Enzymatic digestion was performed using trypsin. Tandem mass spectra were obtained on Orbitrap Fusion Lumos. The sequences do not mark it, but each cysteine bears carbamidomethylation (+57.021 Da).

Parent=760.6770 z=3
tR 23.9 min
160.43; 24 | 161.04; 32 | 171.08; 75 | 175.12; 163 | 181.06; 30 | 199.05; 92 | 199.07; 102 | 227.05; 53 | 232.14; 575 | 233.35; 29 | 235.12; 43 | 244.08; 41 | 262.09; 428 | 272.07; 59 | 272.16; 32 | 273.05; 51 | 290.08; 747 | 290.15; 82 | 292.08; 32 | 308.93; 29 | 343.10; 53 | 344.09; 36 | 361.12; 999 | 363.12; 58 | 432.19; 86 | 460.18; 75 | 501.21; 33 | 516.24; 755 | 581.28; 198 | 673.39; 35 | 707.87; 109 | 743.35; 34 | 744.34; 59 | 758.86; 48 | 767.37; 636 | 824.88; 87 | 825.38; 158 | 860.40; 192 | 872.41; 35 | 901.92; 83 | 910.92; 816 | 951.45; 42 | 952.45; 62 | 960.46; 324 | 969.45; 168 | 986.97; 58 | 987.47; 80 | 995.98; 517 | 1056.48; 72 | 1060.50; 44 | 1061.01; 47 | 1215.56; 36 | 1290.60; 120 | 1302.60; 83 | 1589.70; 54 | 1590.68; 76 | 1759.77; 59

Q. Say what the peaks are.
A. 175.12: y1 +R, 232.14: y2 +G, 581.28: y5 +PHD, 744.34: y6 +Y, 872.41: y7 +Q, 969.45: y8 +P, 1056.48: y9 +S, 1290.60: y11 +PH, 767.37: y13^2 +SR, 824.88: y14^2 +D, 860.40: y15^2 +A, 910.92: y16^2 +T, 960.46: y17^2 +V, 995.98: y18^2 +A, 1060.50: y19^2 +E, 290.08: b2 +CE, 361.12: b3 +A, 460.18: b4 +V, 758.86: y13-17^2, 901.92: y16-18^2, 986.97: y18-18^2, 987.47: y18-17^2, 272.07: b2-18, 343.10: b3-18, 262.09: a2, 432.19: a4, 235.12: PH internal, 825.38: y14^2 M+1

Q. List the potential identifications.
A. CEAVTADSRPHSPQYPHDGR (99%)